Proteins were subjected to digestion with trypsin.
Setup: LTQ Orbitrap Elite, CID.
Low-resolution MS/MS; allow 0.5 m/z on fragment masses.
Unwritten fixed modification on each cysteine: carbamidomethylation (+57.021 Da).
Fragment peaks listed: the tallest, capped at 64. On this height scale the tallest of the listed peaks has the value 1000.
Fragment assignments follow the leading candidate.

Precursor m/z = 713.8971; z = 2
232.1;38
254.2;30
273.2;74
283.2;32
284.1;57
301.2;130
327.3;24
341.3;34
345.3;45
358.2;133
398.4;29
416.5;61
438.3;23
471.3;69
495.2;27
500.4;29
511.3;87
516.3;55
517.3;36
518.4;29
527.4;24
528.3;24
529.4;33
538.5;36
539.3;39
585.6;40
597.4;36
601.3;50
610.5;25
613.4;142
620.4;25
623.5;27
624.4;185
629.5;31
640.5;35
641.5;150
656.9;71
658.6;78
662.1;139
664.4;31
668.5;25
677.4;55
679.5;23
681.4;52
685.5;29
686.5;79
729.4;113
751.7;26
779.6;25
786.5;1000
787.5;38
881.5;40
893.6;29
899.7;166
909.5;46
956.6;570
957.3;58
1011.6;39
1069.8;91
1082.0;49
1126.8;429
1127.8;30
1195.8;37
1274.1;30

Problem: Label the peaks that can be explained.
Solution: 232.1 (y2 +GR), 345.3 (y3 +L), 416.5 (y4 +A), 529.4 (y5 +L), 658.6 (y6 +E), 729.4 (y7 +A), 786.5 (y8 +G), 899.7 (y9 +I), 956.6 (y10 +G), 1069.8 (y11 +L), 1126.8 (y12 +G), 301.2 (b2 +NW), 358.2 (b3 +G), 471.3 (b4 +L), 528.3 (b5 +G), 641.5 (b6 +I), 1011.6 (b10), 1195.8 (b12 +AL), 327.3 (y3-H2O), 398.4 (y4-H2O), 640.5 (y6-H2O), 283.2 (b2-H2O), 284.1 (b2-NH3), 341.3 (b3-NH3), 511.3 (b5-NH3), 623.5 (b6-H2O), 624.4 (b6-NH3), 681.4 (b7-NH3), 881.5 (b9-NH3), 273.2 (a2), 500.4 (a5), 613.4 (a6), 787.5 (y8 isotope), 1127.8 (y12 isotope)

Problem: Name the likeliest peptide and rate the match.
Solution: NWGLGIGAELALGR 0.99

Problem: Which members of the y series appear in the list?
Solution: y2, y3, y4, y5, y6, y7, y8, y9, y10, y11 and y12.